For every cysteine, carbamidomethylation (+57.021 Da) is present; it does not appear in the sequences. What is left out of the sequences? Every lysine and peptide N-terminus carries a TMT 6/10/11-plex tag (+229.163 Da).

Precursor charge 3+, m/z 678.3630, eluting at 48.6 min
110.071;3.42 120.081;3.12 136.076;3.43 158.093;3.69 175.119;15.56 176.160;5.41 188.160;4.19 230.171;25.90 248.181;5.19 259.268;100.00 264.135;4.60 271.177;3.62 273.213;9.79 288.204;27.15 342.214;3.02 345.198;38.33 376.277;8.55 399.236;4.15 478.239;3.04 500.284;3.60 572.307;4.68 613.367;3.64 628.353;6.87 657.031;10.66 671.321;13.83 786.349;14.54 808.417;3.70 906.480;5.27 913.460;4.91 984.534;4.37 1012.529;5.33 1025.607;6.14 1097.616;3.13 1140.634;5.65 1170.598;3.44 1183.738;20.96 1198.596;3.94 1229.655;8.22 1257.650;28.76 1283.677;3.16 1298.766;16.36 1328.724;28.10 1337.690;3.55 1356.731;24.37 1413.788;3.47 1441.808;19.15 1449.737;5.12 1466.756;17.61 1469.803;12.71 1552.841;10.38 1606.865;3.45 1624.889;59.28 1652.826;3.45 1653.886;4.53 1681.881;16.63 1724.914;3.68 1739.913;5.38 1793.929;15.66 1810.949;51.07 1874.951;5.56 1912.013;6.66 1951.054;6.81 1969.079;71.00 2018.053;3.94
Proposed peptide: DPNDDKNVIM[Oxidation]EIR
Assignment confidence: 0.99
Close rivals: none
Elemental formula: C80[13C]8H147N21[15N]2O29S
Precursor error: +0.3 ppm
Explained intensity: 51%
Species: Bacillus subtilis
Order taken from the database: P2-D4, M10-E11
Peak identities:
- y(1)-17, 158.093
- y(1), 175.119
- whole tag, 230.171
- y(2)-17, 271.177
- y(2), 288.204
- b(1), 345.198
- y(3)-18, 399.236
- y(4)-64, 500.284
- b(6)^2, 572.307
- y(5)-64, 613.367
- precursor-64^3, 657.031
- b(4), 671.321
- b(5), 786.349
- internal PNDDKN, 913.460
- y(8)-64, 1183.738
- a(7), 1229.655
- b(7), 1257.650
- y(9)-64, 1298.766
- a(8), 1328.724
- b(8), 1356.731
- y(10)-64, 1413.788
- a(9), 1441.808
- b(9), 1469.803
- b(10)-64, 1552.841
- y(12)-64, 1624.889
- b(11)-64, 1681.881

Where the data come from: The origin of the sample is Bacillus subtilis PY79. Sample conditions: strain: PY79; material: mature spores; extract: high pH reversed-phase peptide fraction; fraction: 2. The proteins underwent trypsin digestion. Instrument: Orbitrap Fusion.